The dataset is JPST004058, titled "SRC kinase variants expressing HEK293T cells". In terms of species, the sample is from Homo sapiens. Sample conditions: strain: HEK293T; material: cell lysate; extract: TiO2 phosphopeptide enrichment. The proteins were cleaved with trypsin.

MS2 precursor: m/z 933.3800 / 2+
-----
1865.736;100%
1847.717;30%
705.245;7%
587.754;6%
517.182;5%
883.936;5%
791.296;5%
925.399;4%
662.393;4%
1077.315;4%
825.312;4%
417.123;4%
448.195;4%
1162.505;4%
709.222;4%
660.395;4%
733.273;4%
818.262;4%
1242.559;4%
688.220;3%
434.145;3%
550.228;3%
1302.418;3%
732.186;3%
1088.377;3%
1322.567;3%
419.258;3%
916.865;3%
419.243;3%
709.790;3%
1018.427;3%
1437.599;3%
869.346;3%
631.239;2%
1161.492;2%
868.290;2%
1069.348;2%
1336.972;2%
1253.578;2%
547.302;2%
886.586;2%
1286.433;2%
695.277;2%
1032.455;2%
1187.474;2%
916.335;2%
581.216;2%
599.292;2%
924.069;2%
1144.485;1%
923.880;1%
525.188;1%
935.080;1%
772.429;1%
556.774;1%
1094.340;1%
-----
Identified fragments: 419.243 [y3 +MLR]; 547.302 [y4 +Q]; 660.395 [y5 +L]; 1032.455 [y7 +Y[Phospho]E]; 1161.492 [y8 +E]; 869.346 [y13^2]; 705.245 [b6]; 1077.315 [b8 +EY[Phospho]]; 1144.485 [y8-NH3]; 825.312 [y12-NH3^2]; 688.220 [b6-NH3]; 1302.418 [b10-NH3]; 1865.736 [p]
Sequences that fit:
- QAC[Carbamidomethyl]ANC[Carbamidomethyl]EY[Phospho]ELQMLR (prob. 90%)
Modified residues: carbamidomethylation on C3, carbamidomethylation on C6 and phosphorylation on Y8
Formula: C72H117N22O28PS3
Mass error: +7.9 ppm
Share of listed intensity explained: 48%
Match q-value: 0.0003
Taxon: Homo sapiens
Observed mass: 1864.745 Da
Residues the ladder does not order: A2-C6, M12-R14